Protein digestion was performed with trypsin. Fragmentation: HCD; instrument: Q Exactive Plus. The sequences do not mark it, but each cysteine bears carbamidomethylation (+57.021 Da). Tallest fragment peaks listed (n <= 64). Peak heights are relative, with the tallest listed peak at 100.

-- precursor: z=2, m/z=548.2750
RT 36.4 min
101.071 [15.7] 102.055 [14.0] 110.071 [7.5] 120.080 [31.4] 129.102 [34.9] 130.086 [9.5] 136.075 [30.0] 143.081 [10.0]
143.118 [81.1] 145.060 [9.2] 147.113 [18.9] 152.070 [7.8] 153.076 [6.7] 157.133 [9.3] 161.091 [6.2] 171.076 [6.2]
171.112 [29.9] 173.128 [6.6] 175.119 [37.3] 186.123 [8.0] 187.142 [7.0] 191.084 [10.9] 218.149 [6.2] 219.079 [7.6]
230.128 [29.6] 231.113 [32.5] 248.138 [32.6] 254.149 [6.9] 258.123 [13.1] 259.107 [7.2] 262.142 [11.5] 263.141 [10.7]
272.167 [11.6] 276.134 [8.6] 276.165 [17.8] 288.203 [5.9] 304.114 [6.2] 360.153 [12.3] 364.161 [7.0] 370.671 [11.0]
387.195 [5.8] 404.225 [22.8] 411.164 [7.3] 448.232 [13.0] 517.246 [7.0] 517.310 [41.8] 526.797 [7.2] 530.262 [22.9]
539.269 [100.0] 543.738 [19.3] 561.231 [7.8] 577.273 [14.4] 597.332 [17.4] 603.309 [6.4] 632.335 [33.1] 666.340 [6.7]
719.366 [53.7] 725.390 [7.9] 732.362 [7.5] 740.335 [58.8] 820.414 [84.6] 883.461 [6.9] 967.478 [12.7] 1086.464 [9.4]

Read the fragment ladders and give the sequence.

The precursor ion at m/z 548.2750 carries charge 2+, so its neutral mass is 1094.535 Da.

y ladder as read from the C-terminus, with water plus a proton (19.018) as the base:
y1 175.119: +156.101 = R
y2 276.165: +101.046 = T
y3 404.225: +128.060 = Q
y4 517.310: +113.085 = L/I
y5 632.335: +115.025 = D
y6 719.366: +87.031 = S
y7 820.414: +101.048 = T
y8 967.478: +147.064 = F
Intact peptide (MH+) less the final y ion: 128.06 = Q

The peptide that matches is QFTSDIQTR, with a calculated mass of 1094.536 Da. The ladders do not distinguish L from I.

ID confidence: almost certain, 99%
Annotation: 101.071 is a1, 120.080 is immonium F, 175.119 is y1, 248.138 is a2, 258.123 is b2-18, 259.107 is b2-17, 276.134 is b2, 276.165 is y2, 304.114 is internal-TSD, 360.153 is b3-17, 387.195 is y3-17, 404.225 is y3, 517.310 is y4, 539.269 is precursor-18^2, 561.231 is b5-18, 632.335 is y5, 719.366 is y6, 820.414 is y7, 967.478 is y8